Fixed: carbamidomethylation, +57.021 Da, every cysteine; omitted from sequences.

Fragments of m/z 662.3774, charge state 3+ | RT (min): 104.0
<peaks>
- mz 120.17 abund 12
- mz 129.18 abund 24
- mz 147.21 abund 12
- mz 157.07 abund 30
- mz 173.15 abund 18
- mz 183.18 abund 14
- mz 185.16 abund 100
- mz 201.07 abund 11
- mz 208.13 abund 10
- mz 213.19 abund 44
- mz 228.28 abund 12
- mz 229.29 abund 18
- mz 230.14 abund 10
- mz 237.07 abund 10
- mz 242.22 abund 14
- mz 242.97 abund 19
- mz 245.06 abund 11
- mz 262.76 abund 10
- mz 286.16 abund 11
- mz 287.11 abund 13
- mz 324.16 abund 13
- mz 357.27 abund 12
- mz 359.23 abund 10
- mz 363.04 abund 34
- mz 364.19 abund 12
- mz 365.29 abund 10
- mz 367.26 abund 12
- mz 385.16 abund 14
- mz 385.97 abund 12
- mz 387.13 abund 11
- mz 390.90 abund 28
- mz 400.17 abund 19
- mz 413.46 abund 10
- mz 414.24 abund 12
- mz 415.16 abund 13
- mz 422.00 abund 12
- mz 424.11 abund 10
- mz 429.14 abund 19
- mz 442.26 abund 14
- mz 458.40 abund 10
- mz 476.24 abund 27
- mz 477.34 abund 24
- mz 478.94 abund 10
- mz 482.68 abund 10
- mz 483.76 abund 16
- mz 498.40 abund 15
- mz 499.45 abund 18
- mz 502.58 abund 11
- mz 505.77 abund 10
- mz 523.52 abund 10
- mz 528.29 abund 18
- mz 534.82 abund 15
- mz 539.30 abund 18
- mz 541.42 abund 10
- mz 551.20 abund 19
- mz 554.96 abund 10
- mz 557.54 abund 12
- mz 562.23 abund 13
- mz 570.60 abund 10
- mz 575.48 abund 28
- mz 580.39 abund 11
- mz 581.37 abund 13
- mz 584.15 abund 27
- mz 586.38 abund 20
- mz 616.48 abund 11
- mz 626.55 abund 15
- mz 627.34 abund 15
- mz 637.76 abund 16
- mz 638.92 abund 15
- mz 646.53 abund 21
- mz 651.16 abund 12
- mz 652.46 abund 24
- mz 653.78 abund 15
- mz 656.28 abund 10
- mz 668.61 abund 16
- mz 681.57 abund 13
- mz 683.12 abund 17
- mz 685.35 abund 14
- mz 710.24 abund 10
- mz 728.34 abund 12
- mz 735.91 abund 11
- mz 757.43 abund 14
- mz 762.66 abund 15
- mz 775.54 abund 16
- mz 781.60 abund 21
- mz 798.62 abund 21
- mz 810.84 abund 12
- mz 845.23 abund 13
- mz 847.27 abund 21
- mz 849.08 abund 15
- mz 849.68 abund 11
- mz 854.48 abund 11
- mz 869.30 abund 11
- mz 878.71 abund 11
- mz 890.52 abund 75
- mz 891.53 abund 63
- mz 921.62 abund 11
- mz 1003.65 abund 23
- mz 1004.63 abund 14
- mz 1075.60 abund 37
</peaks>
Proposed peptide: VITALQTALAIDEAVISEK (99%)
Mods: none
Monoisotopic mass: 1984.1092 Da
Precursor mass error: +0.6 ppm
Explained intensity: 27%
Cleavages seen: 12 of 18
Measured neutral mass: 1984.110 Da
Residues whose order the peaks leave open: V1-I2, T3-L5, T7-A8, L9-A10, S17-E18
Annotation: 185.16 (a2), 890.52 (y8), 213.19 (b2), 363.04 (y3), 575.48 (y5), 476.24 (y4), 1003.65 (y9), 646.53 (y6), 798.62 (b8), 775.54 (y7), 498.40 (b5), 626.55 (b6), 1004.63 (y9 M+1), 147.21 (y1), 502.58 (y9²⁺)

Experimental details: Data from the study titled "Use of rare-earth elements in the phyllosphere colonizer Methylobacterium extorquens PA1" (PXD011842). Source organism: Methylorubrum extorquens PA1. Sample conditions: strain: PA1; material: bacterial cells. Digestion protease: trypsin. The peptide ions were fragmented by HCD; the mass spectrometer was Orbitrap Fusion. Fragment masses are of low resolution, good to about 0.5 m/z.